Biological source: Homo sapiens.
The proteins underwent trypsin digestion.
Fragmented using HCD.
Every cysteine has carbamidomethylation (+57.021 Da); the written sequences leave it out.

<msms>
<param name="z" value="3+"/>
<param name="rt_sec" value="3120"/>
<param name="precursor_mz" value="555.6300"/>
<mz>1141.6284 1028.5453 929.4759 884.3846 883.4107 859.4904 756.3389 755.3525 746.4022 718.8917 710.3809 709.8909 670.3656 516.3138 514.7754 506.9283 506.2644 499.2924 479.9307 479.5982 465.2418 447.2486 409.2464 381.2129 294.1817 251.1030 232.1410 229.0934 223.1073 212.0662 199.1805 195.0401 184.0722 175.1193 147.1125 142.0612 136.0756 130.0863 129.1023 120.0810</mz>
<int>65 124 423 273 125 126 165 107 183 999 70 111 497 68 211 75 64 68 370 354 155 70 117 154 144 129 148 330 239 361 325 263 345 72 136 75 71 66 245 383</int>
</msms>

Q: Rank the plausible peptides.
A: NNPPTLVGDFTKSFK
Confidence: 90%

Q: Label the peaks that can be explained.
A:
y1	147.1125
y2	294.1817
y3	381.2129
y8	929.4759
y8(2+)	465.2418
y9	1028.5453
y9(2+)	514.7754
y10	1141.6284
y12(2+)	670.3656
y12(3+)	447.2486
y13(2+)	718.8917
y13(3+)	479.5982
b2	229.0934
y1-H2O	129.1023
y1-NH3	130.0863
y9-NH3(2+)	506.2644
y13-H2O(2+)	709.8909
y13-NH3(2+)	710.3809
b2-NH3	212.0662
PPTL internal	409.2464
immonium F	120.0810
y13(3+) iso1	479.9307